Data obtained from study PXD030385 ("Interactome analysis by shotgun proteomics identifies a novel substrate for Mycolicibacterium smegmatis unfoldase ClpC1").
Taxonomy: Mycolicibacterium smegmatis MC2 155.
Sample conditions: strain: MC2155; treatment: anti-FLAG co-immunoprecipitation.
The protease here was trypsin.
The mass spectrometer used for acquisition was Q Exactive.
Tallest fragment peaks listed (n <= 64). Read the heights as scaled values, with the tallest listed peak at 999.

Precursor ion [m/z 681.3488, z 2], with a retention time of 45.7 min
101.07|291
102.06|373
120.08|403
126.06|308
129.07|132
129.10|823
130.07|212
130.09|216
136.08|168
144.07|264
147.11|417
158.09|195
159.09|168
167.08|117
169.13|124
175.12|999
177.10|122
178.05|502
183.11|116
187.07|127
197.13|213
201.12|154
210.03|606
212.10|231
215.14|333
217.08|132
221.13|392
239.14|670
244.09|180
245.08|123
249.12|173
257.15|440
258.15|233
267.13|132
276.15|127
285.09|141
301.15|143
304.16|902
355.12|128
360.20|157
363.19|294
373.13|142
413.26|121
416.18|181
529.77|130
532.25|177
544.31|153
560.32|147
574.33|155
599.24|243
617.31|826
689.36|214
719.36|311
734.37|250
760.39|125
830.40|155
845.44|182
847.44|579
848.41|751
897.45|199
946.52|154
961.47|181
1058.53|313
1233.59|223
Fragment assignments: y_1 = 175.12; y_2 = 304.16; y_6 = 734.37; y_7 = 847.44; y_8 = 946.52; y_11 = 1233.59; y_11++ = 617.31; b_3 = 301.15; b_4 = 416.18; b_10 = 1058.53; b_10++ = 529.77; y_1-NH3 = 158.09; Imm-E = 102.06
Ranking:
1. KGDDVLTITDER (0.99)
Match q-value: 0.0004; Protein match: DNA topoisomerase 1 (topA, A0R5D9); Neutral mass: 1360.683 Da; Order not fixed by the main ion series: G2-D3, T7-D10